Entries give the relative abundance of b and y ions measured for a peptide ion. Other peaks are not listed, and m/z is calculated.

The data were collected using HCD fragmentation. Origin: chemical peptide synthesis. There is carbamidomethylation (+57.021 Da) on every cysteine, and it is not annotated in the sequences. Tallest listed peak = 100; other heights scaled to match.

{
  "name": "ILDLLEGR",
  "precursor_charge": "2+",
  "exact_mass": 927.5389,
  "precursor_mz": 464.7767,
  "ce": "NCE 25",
  "peak_list": [[227.18, 26, "b2"], [232.14, 6, "y2"], [342.20, 19, "b3"], [361.18, 11, "y3"], [408.23, 2, "y7^2"], [455.29, 4, "b4"], [474.27, 19, "y4"], [587.35, 16, "y5"], [702.38, 100, "y6"], [815.46, 20, "y7"]]
}

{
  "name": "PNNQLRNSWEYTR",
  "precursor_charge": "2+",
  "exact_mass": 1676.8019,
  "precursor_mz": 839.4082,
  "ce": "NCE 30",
  "peak_list": [[175.12, 80, "y1"], [212.10, 17, "b2"], [276.17, 10, "y2"], [439.23, 100, "y3"], [567.29, 9, "b5"], [620.30, 27, "b10^2"], [701.83, 13, "b11^2"], [723.39, 15, "b6"], [733.86, 12, "y11^2"], [754.35, 15, "y5"], [841.38, 35, "y6"], [955.43, 46, "y7"], [1110.54, 14, "b9"], [1239.59, 79, "b10"], [1402.65, 15, "b11"]]
}

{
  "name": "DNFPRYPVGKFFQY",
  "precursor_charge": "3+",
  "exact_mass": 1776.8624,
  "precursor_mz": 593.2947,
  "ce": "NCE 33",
  "peak_list": [[182.08, 41, "y1"], [230.08, 100, "b2"], [310.14, 11, "y2"], [377.15, 7, "b3"], [397.19, 2, "b6^2"], [457.21, 5, "y3"], [493.26, 3, "y8^2"], [604.28, 2, "y4"], [630.30, 10, "b5"], [652.84, 7, "y10^2"], [661.34, 5, "b11^2"], [701.37, 73, "y11^2"], [734.87, 3, "b12^2"], [774.90, 25, "y12^2"], [789.39, 21, "y6"], [793.36, 20, "b6"], [798.90, 1, "b13^2"], [888.46, 5, "y7"], [985.51, 4, "y8"], [989.48, 4, "b8"], [1046.51, 4, "b9"], [1148.58, 1, "y9"], [1174.60, 1, "b10"]]
}

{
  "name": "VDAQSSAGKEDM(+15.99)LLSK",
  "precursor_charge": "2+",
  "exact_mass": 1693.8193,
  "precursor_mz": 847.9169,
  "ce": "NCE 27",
  "peak_list": [[147.11, 10, "y1"], [215.10, 30, "b2"], [234.14, 70, "y2"], [286.14, 10, "b3"], [347.23, 20, "y3"], [414.20, 20, "b4"], [607.35, 20, "y5"], [618.26, 10, "b12^2"], [641.32, 10, "y12^2"], [705.35, 10, "y13^2"], [740.87, 100, "y14^2"], [798.38, 20, "y15^2"], [851.42, 20, "y7"], [1036.53, 40, "y9"], [1088.49, 10, "b11"], [1107.57, 30, "y10"], [1194.60, 30, "y11"], [1281.64, 30, "y12"], [1461.69, 20, "b14"]]
}

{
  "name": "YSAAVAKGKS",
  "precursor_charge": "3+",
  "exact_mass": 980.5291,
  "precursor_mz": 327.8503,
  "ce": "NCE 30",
  "peak_list": [[106.05, 13, "y1"], [234.14, 12, "y2"], [245.65, 9, "y5^2"], [251.10, 6, "b2"], [291.17, 44, "y3"], [295.19, 26, "y6^2"], [322.14, 4, "b3"], [330.71, 40, "y7^2"], [366.22, 21, "y8^2"], [393.18, 4, "b4"], [409.74, 8, "y9^2"], [419.26, 49, "y4"], [490.30, 100, "y5"], [589.37, 52, "y6"], [660.40, 55, "y7"], [731.44, 5, "y8"]]
}

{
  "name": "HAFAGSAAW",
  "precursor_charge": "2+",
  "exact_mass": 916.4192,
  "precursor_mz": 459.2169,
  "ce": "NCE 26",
  "peak_list": [[205.10, 83, "y1"], [209.10, 7, "b2"], [276.13, 26, "y2"], [321.65, 4, "b7^2"], [356.17, 5, "b3"], [357.17, 2, "b8^2"], [427.21, 5, "b4"], [484.23, 4, "b5"], [571.26, 12, "b6"], [642.30, 54, "b7"], [713.34, 100, "b8"]]
}

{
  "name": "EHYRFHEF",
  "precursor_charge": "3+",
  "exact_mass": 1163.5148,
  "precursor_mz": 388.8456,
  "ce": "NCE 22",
  "peak_list": [[166.09, 100, "y1"], [267.11, 7, "b2"], [295.13, 6, "y2"], [367.17, 7, "b5^2"], [368.18, 9, "y5^2"], [435.70, 15, "b6^2"], [449.71, 33, "y6^2"], [500.23, 63, "b7^2"], [518.24, 12, "y7^2"], [733.34, 3, "b5"]]
}

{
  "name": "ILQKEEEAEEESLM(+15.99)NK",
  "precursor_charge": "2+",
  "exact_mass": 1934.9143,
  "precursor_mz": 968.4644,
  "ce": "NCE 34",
  "peak_list": [[147.11, 24, "y1"], [227.18, 86, "b2"], [261.16, 100, "y2"], [355.23, 65, "b3"], [408.19, 85, "y3"], [498.22, 12, "y8^2"], [521.28, 35, "y4"], [608.31, 55, "y5"], [612.37, 48, "b5"], [737.35, 36, "y6"], [741.41, 20, "b6"], [791.35, 30, "y13^2"], [855.38, 17, "y14^2"], [866.39, 24, "y7"], [870.46, 21, "b7"], [941.49, 15, "b8"], [995.43, 27, "y8"], [1066.47, 45, "y9"], [1070.54, 18, "b9"], [1195.51, 21, "y10"], [1324.56, 48, "y11"], [1453.60, 36, "y12"], [1581.69, 27, "y13"]]
}

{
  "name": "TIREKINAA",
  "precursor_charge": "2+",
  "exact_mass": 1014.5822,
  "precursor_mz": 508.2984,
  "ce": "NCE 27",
  "peak_list": [[161.09, 21, "y2"], [215.14, 13, "b2"], [275.14, 25, "y3"], [371.24, 19, "b3"], [428.26, 30, "b7^2"], [463.77, 100, "b8^2"], [500.28, 52, "b4"], [628.38, 31, "b5"], [741.46, 67, "b6"], [801.46, 11, "y7"], [855.50, 11, "b7"]]
}

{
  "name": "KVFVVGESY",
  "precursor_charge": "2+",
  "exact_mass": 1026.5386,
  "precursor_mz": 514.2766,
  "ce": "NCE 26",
  "peak_list": [[182.08, 73, "y1"], [228.17, 5, "b2"], [269.11, 100, "y2"], [375.24, 7, "b3"], [380.22, 2, "b7^2"], [398.16, 2, "y3"], [423.74, 4, "b8^2"], [455.18, 10, "y4"], [474.31, 21, "b4"], [554.25, 17, "y5"], [573.38, 47, "b5"], [630.40, 7, "b6"], [653.31, 5, "y6"], [759.44, 72, "b7"], [800.38, 4, "y7"], [846.47, 49, "b8"]]
}